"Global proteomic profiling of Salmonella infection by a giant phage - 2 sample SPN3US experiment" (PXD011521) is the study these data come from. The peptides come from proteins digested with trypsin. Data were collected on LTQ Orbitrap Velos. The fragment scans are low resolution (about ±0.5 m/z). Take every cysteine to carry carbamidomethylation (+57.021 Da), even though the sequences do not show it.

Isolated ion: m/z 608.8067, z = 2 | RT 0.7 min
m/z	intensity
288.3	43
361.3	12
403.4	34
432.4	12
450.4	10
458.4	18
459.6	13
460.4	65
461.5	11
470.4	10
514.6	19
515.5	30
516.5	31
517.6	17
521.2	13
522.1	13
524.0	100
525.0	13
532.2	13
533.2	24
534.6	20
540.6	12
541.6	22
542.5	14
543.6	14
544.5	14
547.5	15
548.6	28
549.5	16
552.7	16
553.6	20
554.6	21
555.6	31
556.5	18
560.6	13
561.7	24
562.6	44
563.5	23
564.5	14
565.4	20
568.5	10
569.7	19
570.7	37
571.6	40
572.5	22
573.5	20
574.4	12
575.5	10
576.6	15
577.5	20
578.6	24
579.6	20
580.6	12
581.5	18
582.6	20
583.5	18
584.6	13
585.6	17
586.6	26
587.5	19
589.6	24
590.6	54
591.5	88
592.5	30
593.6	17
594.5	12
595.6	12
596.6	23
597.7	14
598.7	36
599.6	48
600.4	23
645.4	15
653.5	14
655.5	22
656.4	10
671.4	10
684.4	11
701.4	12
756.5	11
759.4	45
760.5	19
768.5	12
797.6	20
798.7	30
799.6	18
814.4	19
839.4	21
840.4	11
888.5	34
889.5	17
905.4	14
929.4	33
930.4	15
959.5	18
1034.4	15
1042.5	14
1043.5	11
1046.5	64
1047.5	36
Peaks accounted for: y2 = 288.3 | y3 = 403.4 | y4 = 516.5 | y5 = 645.4 | y6 = 759.4 | y7 = 888.5 | y8 = 959.5 | y9 = 1046.5 | y9 2+ = 524.0 | b5 = 458.4 | b7 = 701.4 | b8 = 814.4 | b9 = 929.4 | b10 = 1042.5 | b7-NH3 = 684.4 | prec-H2O 2+ = 599.6 | y6 isotope = 760.5 | y7 isotope = 889.5 | b9 isotope = 930.4 | b10 isotope = 1043.5 | y9 isotope = 1047.5
Peptide call: AVSAENELDIR (firm, 99%)
Mods: none
Molecular formula: C50H85N15O20
Share of listed intensity explained: 28%
Backbone bonds with an ion: 9 of 10
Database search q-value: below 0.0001
Stretches of unproven order: A1-V2